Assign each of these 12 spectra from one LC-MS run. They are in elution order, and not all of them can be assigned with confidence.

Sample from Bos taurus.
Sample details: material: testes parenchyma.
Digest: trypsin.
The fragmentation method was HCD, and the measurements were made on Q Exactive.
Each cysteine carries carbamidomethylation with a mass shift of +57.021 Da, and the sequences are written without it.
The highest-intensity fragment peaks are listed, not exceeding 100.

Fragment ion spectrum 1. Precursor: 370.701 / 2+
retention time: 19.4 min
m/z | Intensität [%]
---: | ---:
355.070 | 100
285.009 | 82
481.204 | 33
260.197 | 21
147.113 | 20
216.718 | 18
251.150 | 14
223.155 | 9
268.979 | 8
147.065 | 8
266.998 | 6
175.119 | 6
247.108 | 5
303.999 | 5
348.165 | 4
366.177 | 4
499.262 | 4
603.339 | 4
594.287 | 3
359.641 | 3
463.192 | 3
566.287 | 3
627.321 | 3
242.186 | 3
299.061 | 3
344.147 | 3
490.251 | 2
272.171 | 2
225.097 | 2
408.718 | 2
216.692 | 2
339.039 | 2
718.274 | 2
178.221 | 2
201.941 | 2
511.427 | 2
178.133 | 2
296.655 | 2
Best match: none found

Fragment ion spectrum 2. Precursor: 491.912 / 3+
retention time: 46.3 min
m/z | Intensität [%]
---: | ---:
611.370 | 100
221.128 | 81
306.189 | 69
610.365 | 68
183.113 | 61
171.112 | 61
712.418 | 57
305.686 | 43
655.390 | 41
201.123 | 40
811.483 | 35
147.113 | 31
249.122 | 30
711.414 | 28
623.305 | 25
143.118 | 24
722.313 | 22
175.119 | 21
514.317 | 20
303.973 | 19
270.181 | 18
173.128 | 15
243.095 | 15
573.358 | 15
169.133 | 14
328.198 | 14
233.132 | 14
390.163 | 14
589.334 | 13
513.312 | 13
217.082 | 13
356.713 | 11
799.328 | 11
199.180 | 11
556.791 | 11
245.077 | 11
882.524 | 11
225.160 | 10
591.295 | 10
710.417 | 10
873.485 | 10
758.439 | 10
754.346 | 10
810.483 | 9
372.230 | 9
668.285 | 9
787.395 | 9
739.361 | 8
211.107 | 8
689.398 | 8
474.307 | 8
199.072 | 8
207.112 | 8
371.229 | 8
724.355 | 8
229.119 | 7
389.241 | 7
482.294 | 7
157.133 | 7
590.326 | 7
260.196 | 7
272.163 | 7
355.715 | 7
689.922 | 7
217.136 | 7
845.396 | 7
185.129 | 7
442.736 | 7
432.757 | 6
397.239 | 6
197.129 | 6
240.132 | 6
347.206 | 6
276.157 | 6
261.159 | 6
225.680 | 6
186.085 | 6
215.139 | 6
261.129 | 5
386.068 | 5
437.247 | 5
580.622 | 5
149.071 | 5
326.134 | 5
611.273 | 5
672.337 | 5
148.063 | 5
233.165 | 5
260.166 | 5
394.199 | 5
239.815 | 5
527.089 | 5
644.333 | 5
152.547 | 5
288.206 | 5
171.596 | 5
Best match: EVDEQYHALLEK [good, 90%]
Taxon: Bos taurus
What each peak is:
147.11: y1
276.16: y2
389.24: y3
573.36: y5
710.42: y6
355.72: y6++
873.49: y7
437.25: y7++
623.31: y10++
229.12: b2
371.23: y3-H2O
347.21: y6-NH3++
556.79: y9-H2O++
211.11: b2-H2O
326.13: b3-H2O
201.12: a2

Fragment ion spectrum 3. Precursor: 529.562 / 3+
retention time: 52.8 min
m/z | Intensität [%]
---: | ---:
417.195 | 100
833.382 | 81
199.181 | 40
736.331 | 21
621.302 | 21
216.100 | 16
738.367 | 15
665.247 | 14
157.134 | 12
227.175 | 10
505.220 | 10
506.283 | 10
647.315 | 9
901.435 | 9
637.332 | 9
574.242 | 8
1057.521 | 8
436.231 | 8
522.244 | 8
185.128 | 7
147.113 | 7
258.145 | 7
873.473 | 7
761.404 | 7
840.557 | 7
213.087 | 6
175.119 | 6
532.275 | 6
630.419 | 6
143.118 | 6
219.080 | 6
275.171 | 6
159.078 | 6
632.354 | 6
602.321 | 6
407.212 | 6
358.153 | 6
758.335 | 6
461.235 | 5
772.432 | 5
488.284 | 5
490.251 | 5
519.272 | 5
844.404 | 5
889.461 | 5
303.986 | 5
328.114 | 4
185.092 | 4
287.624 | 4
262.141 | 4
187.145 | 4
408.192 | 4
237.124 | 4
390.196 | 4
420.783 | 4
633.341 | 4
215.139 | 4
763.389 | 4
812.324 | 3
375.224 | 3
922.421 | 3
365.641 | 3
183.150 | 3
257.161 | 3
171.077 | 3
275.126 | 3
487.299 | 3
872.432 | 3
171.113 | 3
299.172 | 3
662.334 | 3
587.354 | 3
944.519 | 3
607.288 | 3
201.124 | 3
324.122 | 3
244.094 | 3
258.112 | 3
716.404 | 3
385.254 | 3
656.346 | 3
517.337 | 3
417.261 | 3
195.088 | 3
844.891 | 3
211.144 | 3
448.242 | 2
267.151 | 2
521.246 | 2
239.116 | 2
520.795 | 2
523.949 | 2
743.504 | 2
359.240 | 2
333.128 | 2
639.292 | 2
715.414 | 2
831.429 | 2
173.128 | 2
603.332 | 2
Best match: HGYFCFQDAADQK [good, 90%]
What each peak is:
147.11: y1
275.17: y2
390.20: y3
461.24: y4
532.28: y5
922.42: y8
195.09: b2
358.15: b3
505.22: b4
665.25: b5
333.13: b5++
812.32: b6
257.16: y2-H2O
258.15: y2-NH3
758.34: y7-NH3
324.12: b5-H2O++
Probable second peptide in the scan: LATGLDVNVR (2+, m/z 529.31): y1 175.12, b2 185.13, y4 487.30, y5 602.32, y6 715.41, y7 772.43, y8 873.47, y9 944.52

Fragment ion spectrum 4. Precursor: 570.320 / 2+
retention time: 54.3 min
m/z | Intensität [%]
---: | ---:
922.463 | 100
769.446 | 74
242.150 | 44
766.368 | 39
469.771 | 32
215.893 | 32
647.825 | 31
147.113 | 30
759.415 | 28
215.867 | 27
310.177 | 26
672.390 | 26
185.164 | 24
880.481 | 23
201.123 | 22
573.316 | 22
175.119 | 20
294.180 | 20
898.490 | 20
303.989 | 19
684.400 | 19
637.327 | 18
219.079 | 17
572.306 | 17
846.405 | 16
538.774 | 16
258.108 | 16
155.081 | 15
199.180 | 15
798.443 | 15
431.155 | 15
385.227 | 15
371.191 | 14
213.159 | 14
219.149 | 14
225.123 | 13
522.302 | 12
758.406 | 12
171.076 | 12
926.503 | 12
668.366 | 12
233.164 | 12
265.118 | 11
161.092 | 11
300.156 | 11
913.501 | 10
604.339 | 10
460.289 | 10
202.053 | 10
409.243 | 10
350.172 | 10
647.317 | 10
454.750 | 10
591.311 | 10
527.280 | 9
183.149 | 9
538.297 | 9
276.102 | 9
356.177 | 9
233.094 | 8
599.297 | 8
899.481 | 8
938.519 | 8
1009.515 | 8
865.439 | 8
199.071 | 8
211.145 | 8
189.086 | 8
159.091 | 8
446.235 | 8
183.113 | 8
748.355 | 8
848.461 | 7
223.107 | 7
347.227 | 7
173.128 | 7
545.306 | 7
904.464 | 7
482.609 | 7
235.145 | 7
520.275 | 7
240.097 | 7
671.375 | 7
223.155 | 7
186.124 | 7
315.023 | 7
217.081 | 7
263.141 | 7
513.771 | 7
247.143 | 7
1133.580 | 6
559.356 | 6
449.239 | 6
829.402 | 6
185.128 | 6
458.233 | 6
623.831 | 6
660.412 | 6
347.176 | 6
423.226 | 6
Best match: IQEPPIDLSK [firm, 99%]
Taxon: Bos taurus
What each peak is:
147.11: y1
347.23: y3
672.39: y6
769.45: y7
385.23: y7++
898.49: y8
242.15: b2
371.19: b3
880.48: y8-H2O
1009.52: y9-NH3
225.12: b2-NH3
Probable second peptide in the scan: ESYSVYVYK (2+, m/z 569.28): b2 217.08, y2 310.18, y3 409.24, y4 572.31, y5 671.38, y6 758.41

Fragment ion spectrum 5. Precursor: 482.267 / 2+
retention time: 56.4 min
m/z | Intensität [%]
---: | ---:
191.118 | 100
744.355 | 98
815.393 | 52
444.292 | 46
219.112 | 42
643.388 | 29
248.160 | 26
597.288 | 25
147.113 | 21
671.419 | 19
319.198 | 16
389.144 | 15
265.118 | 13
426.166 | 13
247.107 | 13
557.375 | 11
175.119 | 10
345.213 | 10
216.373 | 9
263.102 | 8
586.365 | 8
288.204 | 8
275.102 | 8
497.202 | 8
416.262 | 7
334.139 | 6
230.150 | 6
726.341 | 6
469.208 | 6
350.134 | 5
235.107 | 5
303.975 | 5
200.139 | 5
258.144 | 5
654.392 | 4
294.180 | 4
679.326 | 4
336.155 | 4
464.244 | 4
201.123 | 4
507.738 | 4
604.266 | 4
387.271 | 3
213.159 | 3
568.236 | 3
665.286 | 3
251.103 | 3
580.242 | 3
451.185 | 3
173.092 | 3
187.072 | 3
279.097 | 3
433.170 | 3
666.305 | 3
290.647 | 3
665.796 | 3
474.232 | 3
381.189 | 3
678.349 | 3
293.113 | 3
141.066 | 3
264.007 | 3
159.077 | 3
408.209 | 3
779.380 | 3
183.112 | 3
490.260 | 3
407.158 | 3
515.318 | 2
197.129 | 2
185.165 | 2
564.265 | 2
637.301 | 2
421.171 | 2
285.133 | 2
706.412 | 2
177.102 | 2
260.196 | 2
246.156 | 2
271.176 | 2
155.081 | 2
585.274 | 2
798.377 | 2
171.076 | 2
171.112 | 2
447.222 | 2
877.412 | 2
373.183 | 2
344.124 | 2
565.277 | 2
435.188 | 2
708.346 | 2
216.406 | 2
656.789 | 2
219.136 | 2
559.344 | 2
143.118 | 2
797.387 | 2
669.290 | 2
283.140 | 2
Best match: EYNIGVLR [firm, 99%]
What each peak is:
175.12: y1
288.20: y2
387.27: y3
444.29: y4
557.38: y5
671.42: y6
293.11: b2
407.16: b3
271.18: y2-NH3
654.39: y6-NH3
275.10: b2-H2O
389.14: b3-H2O
265.12: a2
Probable second peptide in the scan: FAFDYATK (2+, m/z 481.74): y1 147.11, b2 219.11, y2 248.16, y3 319.20, y5 597.29, y6 744.36, y7 815.39

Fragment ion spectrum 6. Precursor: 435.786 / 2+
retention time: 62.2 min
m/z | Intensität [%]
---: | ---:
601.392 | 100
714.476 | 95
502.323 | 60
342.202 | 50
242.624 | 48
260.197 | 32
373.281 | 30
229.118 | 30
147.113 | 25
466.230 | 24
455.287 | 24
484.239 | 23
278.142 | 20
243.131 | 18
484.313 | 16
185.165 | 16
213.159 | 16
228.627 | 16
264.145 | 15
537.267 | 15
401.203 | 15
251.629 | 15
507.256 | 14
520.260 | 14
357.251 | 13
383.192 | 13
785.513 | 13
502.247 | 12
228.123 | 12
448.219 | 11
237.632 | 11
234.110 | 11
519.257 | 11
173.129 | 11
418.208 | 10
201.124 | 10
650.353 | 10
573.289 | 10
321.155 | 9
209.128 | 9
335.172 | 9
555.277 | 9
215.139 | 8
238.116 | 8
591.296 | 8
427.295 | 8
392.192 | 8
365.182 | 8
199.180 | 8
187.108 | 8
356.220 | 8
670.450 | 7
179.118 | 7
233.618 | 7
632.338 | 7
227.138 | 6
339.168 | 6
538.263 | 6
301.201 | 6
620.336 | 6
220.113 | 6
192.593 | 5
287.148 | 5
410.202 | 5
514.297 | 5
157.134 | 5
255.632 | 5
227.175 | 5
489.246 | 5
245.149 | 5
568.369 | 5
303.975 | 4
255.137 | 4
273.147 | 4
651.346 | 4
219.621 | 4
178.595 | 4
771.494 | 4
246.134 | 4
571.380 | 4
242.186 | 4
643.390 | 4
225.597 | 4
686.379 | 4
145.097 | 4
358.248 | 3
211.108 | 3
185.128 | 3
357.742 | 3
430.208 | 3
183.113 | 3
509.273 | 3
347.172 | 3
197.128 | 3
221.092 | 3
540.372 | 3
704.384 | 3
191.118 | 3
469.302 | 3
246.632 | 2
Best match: VTVTIPLK [good, 90%]
Taxon: Bos taurus
What each peak is:
147.11: y1
260.20: y2
357.25: y3
571.38: y5
670.45: y6
771.49: y7
201.12: b2
242.19: y2-H2O
183.11: b2-H2O
173.13: a2

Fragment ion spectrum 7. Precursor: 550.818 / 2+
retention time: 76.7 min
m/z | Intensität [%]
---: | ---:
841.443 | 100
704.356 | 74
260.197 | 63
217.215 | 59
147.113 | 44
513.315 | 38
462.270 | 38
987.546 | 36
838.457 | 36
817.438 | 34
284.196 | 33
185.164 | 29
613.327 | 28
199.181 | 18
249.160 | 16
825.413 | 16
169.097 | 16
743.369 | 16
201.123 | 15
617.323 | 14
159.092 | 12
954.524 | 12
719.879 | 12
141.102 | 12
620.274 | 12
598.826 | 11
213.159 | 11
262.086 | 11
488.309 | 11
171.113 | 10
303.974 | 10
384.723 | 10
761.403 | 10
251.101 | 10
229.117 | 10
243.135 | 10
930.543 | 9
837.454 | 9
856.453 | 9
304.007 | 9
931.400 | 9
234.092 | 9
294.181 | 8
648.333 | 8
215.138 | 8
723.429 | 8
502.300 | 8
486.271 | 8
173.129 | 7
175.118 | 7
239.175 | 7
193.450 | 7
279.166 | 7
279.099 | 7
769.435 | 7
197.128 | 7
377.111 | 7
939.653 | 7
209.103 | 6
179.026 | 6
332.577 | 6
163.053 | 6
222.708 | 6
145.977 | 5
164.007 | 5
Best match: IGLISDDVLR [good, 95%]
Taxon: Bos taurus
What each peak is:
175.12: y1
502.30: y4
617.32: y5
704.36: y6
817.44: y7
987.55: y9
171.11: b2
284.20: b3

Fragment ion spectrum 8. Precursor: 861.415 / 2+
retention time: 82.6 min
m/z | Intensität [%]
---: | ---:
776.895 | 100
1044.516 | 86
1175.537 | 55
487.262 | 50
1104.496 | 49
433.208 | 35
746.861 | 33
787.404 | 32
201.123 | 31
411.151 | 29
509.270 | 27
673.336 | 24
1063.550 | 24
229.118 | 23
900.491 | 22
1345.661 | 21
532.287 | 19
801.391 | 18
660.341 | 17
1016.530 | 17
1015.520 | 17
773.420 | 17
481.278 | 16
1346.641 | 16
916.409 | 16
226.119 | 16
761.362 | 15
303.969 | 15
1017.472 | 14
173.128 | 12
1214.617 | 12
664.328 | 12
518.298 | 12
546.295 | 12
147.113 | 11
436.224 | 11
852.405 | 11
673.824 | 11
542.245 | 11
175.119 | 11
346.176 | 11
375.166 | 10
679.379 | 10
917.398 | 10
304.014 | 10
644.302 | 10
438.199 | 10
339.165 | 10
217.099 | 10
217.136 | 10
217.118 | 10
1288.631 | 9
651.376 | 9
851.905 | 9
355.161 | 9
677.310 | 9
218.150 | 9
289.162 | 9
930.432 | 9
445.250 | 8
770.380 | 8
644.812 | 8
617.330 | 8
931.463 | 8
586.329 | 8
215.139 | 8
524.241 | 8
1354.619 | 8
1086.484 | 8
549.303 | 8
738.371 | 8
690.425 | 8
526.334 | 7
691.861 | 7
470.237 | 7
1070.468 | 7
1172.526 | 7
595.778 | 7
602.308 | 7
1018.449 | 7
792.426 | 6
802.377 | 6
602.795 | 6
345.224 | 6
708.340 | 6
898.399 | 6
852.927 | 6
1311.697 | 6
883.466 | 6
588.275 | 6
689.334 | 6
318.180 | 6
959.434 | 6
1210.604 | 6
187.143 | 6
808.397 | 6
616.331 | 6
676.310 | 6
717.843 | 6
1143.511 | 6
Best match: DLFGLASSEHDLSMAK selected as M+1 [good, 90%]
What each peak is:
147.11: y1
218.15: y2
436.22: y4
549.30: y5
664.33: y6
801.39: y7
930.43: y8
1017.47: y9
1104.50: y10
1175.54: y11
588.28: y11++
1288.63: y12
644.81: y12++
1345.66: y13
673.34: y13++
746.86: y14++
229.12: b2
433.21: b4
546.30: b5
617.33: b6
1172.53: b11
532.29: y5-NH3
1086.48: y10-H2O
1354.62: b13-H2O
201.12: a2
518.30: a5
851.91: prec-H2O++
852.41: prec-NH3++
318.18: internal-LFG

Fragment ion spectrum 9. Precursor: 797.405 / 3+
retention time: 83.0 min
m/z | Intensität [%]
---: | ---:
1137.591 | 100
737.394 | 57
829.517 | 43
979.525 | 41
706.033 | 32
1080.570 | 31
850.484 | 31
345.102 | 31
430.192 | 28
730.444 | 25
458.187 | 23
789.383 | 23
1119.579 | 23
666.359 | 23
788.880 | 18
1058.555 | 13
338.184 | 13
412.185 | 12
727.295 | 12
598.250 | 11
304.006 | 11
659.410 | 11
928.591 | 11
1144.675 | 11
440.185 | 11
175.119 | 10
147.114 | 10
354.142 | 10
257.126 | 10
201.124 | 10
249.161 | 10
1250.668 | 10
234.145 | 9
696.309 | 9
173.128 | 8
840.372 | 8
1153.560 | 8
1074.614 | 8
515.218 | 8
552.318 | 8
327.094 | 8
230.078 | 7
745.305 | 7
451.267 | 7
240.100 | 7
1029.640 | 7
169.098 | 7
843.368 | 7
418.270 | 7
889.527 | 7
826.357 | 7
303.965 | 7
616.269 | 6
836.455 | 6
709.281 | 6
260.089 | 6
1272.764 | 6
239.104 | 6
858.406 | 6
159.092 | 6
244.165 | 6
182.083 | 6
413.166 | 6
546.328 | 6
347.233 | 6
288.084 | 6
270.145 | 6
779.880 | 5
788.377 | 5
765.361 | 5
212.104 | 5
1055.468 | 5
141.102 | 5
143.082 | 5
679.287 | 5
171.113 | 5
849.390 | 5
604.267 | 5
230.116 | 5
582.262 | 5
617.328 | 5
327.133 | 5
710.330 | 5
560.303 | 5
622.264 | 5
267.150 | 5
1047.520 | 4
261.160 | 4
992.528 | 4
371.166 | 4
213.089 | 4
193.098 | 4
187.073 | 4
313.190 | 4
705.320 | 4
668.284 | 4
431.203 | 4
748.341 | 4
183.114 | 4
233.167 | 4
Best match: QQNPNGGFSSTQDTVVALQALSK [firm, 99%]
Taxon: Bos taurus
What each peak is:
147.11: y1
234.15: y2
347.23: y3
418.27: y4
546.33: y5
659.41: y6
730.44: y7
829.52: y8
928.59: y9
1029.64: y10
1144.68: y11
257.13: b2
371.17: b3
582.26: b5
696.31: b7
843.37: b8
201.12: y4-NH3++
1058.56: y21-H2O++
240.10: b2-NH3
354.14: b3-NH3
622.26: b6-NH3
679.29: b7-NH3
826.36: b8-NH3
313.19: internal-ALQ
Probable second peptide in the scan: GGDDLGTEIANTLYR (2+, m/z 797.89): y1 175.12, b3 230.08, y2 338.18, y3 451.27, b5 458.19, y4 552.32, y5 666.36, y6 737.39, b8 745.31, y7 850.48, y8 979.53, y9 1080.57, y10 1137.59

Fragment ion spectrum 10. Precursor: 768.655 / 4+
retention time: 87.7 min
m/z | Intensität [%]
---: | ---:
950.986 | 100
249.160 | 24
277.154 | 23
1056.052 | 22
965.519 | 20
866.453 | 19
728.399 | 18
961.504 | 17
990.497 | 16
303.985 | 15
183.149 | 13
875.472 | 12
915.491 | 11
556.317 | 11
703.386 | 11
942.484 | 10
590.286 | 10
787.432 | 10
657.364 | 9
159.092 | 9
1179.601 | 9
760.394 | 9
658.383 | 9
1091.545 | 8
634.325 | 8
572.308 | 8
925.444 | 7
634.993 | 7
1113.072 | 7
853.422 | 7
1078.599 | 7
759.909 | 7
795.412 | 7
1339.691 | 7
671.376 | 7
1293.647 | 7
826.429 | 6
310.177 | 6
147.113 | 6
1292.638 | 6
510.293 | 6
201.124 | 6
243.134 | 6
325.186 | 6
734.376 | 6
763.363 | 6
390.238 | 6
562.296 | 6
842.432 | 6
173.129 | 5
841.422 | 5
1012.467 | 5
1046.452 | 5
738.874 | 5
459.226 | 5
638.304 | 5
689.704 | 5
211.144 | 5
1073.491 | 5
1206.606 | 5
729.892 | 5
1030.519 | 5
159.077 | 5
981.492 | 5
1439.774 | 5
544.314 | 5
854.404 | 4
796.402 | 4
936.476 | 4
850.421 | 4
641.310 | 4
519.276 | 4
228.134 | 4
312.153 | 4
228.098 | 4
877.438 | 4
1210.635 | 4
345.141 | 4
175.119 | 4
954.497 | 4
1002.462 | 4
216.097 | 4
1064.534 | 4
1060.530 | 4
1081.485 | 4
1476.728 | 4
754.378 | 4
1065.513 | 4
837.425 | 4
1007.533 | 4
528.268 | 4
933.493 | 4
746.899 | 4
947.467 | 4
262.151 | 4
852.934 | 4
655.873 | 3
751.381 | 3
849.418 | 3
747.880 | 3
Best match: LYLEGTGINPIPVDLHEQQLSLNQHSR [firm, 99%]
Taxon: Bos taurus
What each peak is:
175.12: y1
262.15: y2
641.31: y5
841.42: y7
954.50: y8
1210.64: y10
1476.73: y12
738.87: y12++
795.41: y13++
852.93: y14++
950.99: y16++
634.33: y16+++
1007.53: y17++
1056.05: y18++
1113.07: y19++
277.15: b2
390.24: b3
519.28: b4
734.38: b7
961.50: b9
312.15: y5-H2O++
942.48: y16-NH3++
249.16: a2
216.10: internal-GTG
325.19: internal-INP
345.14: internal-EGTG
562.30: internal-PVDLH
842.43: y7 iso1
Probable second peptide in the scan: PPYTIVYFPVQGR (2+, m/z 768.91): b4 459.23, y5 556.32, b5 572.31, b6 671.38, y6 703.39, y7 866.45, y8 965.52, y9 1078.60, y12 1439.77

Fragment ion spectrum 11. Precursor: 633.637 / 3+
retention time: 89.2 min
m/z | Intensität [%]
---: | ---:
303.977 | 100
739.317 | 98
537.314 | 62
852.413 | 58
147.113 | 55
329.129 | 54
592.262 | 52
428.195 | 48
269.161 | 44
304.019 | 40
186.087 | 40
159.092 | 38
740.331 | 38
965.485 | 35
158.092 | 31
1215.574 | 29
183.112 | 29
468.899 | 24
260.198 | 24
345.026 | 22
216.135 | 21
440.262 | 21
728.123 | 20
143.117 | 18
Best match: NAAPCAVSYLLFDQSDK [good, 90%]
Taxon: Bos taurus
What each peak is:
147.11: y1
592.26: y5
739.32: y6
852.41: y7
965.49: y8
1215.57: y10
186.09: b2
158.09: a2
329.13: internal-APC
428.20: internal-PCAV

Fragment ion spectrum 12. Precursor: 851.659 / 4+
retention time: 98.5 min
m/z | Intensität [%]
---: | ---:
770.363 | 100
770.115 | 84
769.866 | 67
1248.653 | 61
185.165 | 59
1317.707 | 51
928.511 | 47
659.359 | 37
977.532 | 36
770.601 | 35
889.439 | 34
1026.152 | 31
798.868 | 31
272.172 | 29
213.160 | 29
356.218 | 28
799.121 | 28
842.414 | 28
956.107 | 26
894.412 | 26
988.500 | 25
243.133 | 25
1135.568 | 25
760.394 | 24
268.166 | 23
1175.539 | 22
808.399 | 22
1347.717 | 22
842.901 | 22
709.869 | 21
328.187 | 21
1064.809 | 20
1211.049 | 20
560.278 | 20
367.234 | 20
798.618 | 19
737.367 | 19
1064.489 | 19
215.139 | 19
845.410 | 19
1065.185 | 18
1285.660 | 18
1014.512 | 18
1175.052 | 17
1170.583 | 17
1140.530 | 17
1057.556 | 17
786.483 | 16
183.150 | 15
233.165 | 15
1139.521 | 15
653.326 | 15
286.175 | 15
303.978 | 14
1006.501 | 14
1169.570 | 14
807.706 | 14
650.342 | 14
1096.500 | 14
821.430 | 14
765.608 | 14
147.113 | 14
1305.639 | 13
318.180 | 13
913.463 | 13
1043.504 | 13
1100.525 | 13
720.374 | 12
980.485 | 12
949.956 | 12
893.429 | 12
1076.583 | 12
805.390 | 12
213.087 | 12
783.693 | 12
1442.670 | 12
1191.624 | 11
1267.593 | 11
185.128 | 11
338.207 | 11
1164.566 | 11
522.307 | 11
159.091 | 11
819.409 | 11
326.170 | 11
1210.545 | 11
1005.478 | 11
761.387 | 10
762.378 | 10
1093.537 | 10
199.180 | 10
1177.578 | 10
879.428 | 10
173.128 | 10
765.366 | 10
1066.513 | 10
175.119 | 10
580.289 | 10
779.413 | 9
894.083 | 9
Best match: LVDPLGEM(ox)LAASWEEHATCLANAEEQHLPR [firm, 99%]
Taxon: Bos taurus
What each peak is:
175.12: y1
272.17: y2
522.31: y4
779.41: y6
1093.54: y9
1164.57: y10
769.87: y13++
805.39: y14++
1139.52: y19++
1175.05: y20++
783.69: y20+++
1210.55: y21++
894.08: y23+++
956.11: y25+++
1026.15: y27+++
1064.49: y28+++
798.62: y28++++
213.16: b2
328.19: b3
762.38: y6-NH3
185.17: a2
268.17: internal-PLG
326.17: internal-DPL
159.09: immonium W
770.36: y13++ iso1
798.87: y28++++ iso1
799.12: y28++++ iso2
894.41: y23+++ iso1
1211.05: y21++ iso1
Probable second peptide in the scan: EILVGDVGVTITDPFK (2+, m/z 851.97): y1 147.11, b2 243.13, b3 356.22, y9 977.53, y11 1191.62, y12 1248.65, y13 1347.72